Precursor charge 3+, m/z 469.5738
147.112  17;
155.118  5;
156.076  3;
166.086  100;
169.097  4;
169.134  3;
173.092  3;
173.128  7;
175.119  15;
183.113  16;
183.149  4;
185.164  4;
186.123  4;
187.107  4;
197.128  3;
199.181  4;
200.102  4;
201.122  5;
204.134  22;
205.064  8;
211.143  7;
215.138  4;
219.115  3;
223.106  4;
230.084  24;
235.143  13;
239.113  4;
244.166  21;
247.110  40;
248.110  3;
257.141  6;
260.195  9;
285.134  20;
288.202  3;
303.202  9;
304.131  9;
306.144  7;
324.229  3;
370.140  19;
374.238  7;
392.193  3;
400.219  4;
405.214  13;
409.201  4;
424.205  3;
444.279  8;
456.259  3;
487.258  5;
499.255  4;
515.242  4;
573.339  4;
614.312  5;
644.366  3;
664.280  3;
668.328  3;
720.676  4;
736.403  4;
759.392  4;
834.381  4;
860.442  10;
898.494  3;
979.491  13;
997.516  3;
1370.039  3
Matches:
1. VYFHTDAAQAVGK (very high)
PTMs: none | Elemental formula: C64H95N17O19 | Mass error: +0.4 ppm | Matched intensity: 22% | Backbone bonds with an ion: 9 of 12 | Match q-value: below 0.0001 | Protein: Cysteine desulfurase (NFS1, Q9Y697) | Position in protein: 227-239 | Taxon: Homo sapiens | Neutral mass: 1405.700 Da | Order not shown by the fragments: V1-F3, A8-Q9
Annotation: y1 147.11, y2 204.13, y3 303.20, y4 374.24, y6 573.34, y7 644.37, y8 759.39, y9 860.44, y10 997.52, y10 2+ 499.26, b7 834.38, y2-H2O 186.12, y2-NH3 187.11, y10-H2O 979.49, b3-H2O 392.19, a2 235.14

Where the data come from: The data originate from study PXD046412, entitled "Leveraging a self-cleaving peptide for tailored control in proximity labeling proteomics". Organism(s): Homo sapiens. Sample details: material: cells; extract: streptavidin pull-down of biotinylated proteins. The proteins were cleaved with trypsin. MS/MS acquired on Q Exactive HF. Processing: isotope clusters collapsed and converted to charge 1; other peaks left as measured.